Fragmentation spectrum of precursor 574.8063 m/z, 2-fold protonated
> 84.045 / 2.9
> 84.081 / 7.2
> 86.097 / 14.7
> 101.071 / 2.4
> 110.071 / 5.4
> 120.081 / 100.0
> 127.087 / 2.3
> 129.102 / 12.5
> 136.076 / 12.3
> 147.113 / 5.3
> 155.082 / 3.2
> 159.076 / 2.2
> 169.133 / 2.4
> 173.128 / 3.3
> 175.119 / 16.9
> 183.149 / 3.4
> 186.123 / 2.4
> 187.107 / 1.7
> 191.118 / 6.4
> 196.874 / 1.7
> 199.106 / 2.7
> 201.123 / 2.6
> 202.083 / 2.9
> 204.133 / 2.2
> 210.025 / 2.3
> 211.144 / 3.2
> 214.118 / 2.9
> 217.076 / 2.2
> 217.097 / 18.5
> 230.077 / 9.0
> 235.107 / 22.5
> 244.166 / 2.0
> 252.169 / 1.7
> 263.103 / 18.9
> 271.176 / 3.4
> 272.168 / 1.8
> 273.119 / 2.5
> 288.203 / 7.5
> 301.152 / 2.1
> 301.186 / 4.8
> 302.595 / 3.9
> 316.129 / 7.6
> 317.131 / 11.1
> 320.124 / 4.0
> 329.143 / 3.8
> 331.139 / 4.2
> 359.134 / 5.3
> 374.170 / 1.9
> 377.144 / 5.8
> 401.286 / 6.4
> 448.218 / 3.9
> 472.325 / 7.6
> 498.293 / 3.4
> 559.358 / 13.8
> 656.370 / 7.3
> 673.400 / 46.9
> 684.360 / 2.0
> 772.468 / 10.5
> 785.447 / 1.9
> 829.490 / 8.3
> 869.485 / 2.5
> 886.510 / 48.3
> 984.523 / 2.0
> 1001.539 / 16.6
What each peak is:
175.119	y1 +R
288.203	y2 +L
401.286	y3 +I
472.325	y4 +A
559.358	y5 +S
673.400	y6 +N
772.468	y7 +V
829.490	y8 +G
886.510	y9 +G
1001.539	y10 +D
263.103	b2 +FD
320.124	b3 +G
377.144	b4 +G
271.176	y2-NH3
656.370	y6-NH3
869.485	y9-NH3
359.134	b4-H2O
235.107	a2
159.076	int. SA
186.123	int. VN-CO
202.083	int. NS
214.118	int. VN
230.077	int. DGG
273.119	int. NSA
301.152	int. VNS
329.143	int. DGGV
86.097	Imm-L/I
120.081	Imm-F
Best match: FDGGVNSAILR
How sure: 99%
PTMs: none; Chemical formula: C50H81N15O16; Theoretical neutral mass: 1147.5986 Da; Precursor mass error: -0.5 ppm; Intensity explained: 71%; Bonds covered: 10 of 10

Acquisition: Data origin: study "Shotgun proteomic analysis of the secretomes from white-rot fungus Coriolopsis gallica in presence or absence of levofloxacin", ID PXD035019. Sample origin: Coriolopsis gallica. Experimental condition: strain: CLBE55 (BRFM 3473); material: culture supernatant (secretome); medium: M7 medium with 300 µM CuSO4. enzyme=trypsin. Instrument: Q Exactive HF.